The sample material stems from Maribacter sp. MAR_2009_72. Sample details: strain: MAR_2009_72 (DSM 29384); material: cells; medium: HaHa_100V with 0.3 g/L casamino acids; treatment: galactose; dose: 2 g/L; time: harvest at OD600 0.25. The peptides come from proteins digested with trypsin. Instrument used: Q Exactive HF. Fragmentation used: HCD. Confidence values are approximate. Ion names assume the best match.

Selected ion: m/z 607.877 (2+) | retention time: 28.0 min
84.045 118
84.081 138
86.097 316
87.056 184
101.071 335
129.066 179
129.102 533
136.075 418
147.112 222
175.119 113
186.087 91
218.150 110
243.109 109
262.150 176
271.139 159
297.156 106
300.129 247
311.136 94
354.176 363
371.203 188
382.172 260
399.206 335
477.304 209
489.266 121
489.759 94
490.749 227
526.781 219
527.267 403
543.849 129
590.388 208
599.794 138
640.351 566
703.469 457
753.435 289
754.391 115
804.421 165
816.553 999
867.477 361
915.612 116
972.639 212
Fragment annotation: y1+ +K = 147.112; y4+ +TTK = 477.304; y5+ +I = 590.388; y6+ +L = 703.469; y7+ +I = 816.553; y8+ +V = 915.612; y9+ +G = 972.639; y10++ +N = 543.849; b2+ +GA = 129.066; b3+ +N = 243.109; b4+ +G = 300.129; b5+ +V = 399.206; y1-H2O+ = 129.102; b5-NH3+ = 382.172; a2+ = 101.071; a5+ = 371.203; AN internal = 186.087; NGV internal = 271.139; Imm-K-NH3 = 84.081; Imm-L/I = 86.097; Imm-N = 87.056
Matches: {"GANGVILITTKK": "99%"}
Modified residues: none; Chemical formula: C54H99N15O16; Calculated mass: 1213.7394 Da; Bonds covered: 8 of 11; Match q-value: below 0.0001; Neutral mass: 1213.739 Da; Order not shown by the fragments: G1-A2, T9-K11